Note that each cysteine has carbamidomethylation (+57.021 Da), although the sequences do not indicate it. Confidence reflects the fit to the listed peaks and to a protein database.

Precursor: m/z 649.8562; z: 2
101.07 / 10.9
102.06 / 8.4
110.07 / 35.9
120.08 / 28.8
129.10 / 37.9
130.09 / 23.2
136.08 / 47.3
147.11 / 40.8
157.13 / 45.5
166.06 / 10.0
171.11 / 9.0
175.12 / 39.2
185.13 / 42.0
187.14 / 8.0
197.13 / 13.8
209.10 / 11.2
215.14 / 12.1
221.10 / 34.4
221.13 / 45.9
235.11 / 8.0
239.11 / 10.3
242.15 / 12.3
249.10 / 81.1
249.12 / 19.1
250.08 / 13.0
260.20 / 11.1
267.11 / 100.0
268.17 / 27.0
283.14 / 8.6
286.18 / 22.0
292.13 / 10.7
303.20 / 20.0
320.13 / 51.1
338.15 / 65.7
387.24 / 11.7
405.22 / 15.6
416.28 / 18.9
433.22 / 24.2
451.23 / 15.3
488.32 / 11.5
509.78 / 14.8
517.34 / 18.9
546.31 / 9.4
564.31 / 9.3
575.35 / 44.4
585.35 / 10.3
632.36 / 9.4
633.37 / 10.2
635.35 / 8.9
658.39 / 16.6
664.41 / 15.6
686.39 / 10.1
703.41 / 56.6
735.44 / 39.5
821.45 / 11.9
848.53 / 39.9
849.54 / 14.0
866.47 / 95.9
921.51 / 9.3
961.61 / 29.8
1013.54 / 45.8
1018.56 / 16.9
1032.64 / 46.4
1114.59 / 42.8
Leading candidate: ALTFYQSSILR
Match probability: 99%
Molecular formula: C60H95N15O17
Calculated mass: 1297.7030 Da
Precursor error: -4.0 ppm
Explained intensity: 34%
Bond coverage: 7 of 10
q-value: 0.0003
Protein: Uncharacterized protein (DPMN_059411, A0A9D4C3Z9)
Precursor neutral mass: 1297.698 Da
Residues whose order the peaks leave open: A1-L2, S8-L10
Fragment assignments:
101.07 / 10.9 Q immonium
102.06 / 8.4 ?
110.07 / 35.9 ?
120.08 / 28.8 F immonium
129.10 / 37.9 ?
130.09 / 23.2 ?
136.08 / 47.3 Y immonium
147.11 / 40.8 ?
157.13 / 45.5 a2
166.06 / 10.0 ?
171.11 / 9.0 ?
175.12 / 39.2 y1
185.13 / 42.0 b2
187.14 / 8.0 ?
197.13 / 13.8 ?
209.10 / 11.2 ?
215.14 / 12.1 ?
221.10 / 34.4 ?
221.13 / 45.9 ?
235.11 / 8.0 ?
239.11 / 10.3 ?
242.15 / 12.3 ?
249.10 / 81.1 ?
249.12 / 19.1 ?
250.08 / 13.0 ?
260.20 / 11.1 ?
267.11 / 100.0 ?
268.17 / 27.0 b3-H2O
283.14 / 8.6 ?
286.18 / 22.0 b3
292.13 / 10.7 ?
303.20 / 20.0 ?
320.13 / 51.1 ?
338.15 / 65.7 ?
387.24 / 11.7 ?
405.22 / 15.6 ?
416.28 / 18.9 ?
433.22 / 24.2 ?
451.23 / 15.3 ?
488.32 / 11.5 y4
509.78 / 14.8 ?
517.34 / 18.9 ?
546.31 / 9.4 ?
564.31 / 9.3 ?
575.35 / 44.4 y5
585.35 / 10.3 ?
632.36 / 9.4 ?
633.37 / 10.2 ?
635.35 / 8.9 ?
658.39 / 16.6 ?
664.41 / 15.6 ?
686.39 / 10.1 y6-NH3
703.41 / 56.6 y6
735.44 / 39.5 ?
821.45 / 11.9 ?
848.53 / 39.9 ?
849.54 / 14.0 ?
866.47 / 95.9 y7
921.51 / 9.3 ?
961.61 / 29.8 ?
1013.54 / 45.8 y8
1018.56 / 16.9 ?
1032.64 / 46.4 ?
1114.59 / 42.8 y9
Looks chimeric with: EHALLAFTLGVK, 2+, precursor 649.88. Ions: y1 147.11, b2 267.11, y3 303.20, b3 338.15, y4 416.28, b4 451.23, y5 517.34, b6 635.35, y7 735.44, y8 848.53, y9 961.61, y10 1032.64

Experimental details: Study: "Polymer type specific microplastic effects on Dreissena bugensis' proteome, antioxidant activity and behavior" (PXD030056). Sample source (organism): Dreissena rostriformis bugensis. Sample conditions: material: digestive gland. The proteins had been digested by trypsin. Instrument | Q Exactive HF-X.